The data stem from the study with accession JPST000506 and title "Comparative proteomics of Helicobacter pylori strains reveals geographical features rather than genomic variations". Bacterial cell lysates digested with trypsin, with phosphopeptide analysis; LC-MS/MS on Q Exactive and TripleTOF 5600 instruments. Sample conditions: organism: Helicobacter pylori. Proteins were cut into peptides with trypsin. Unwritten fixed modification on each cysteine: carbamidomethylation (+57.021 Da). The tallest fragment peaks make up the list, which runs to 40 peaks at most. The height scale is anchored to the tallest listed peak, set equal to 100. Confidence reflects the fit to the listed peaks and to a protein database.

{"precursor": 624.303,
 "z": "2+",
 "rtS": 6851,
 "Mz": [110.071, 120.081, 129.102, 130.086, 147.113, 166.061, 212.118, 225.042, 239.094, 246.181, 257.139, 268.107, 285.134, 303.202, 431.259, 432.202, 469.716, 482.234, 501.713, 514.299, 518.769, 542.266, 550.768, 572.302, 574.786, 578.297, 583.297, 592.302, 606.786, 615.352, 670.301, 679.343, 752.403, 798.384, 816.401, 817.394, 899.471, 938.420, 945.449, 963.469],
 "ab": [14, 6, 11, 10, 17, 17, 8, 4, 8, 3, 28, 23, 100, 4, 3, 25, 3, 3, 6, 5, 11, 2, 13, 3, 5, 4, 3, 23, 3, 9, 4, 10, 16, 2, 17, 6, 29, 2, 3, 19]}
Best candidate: FHFHTM[+15.9949]QGVK [secure]
Explained intensity: 79%; Bond coverage: 9 of 9; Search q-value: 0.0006; Organism: Helicobacter pylori; Observed mass: 1246.591 Da; Residues the ladder does not order: none
Fragment matches: 110.07 [imm H], 120.08 [imm F], 129.10 [y1-H2O], 130.09 [y1-NH3], 147.11 [y1], 246.18 [y2], 257.14 [a2], 285.13 [b2], 303.20 [y3], 431.26 [y4], 432.20 [b3], 482.23 [y8 2+], 501.71 [b8 2+], 514.30 [y5-CH4SO], 518.77 [y9-CH4SO 2+], 550.77 [y9 2+], 578.30 [y5], 592.30 [precursor-CH4SO 2+], 679.34 [y6], 752.40 [y7-CH4SO], 798.38 [y7-H2O], 816.40 [y7], 899.47 [y8-CH4SO], 938.42 [b8-CH4SO], 963.47 [y8]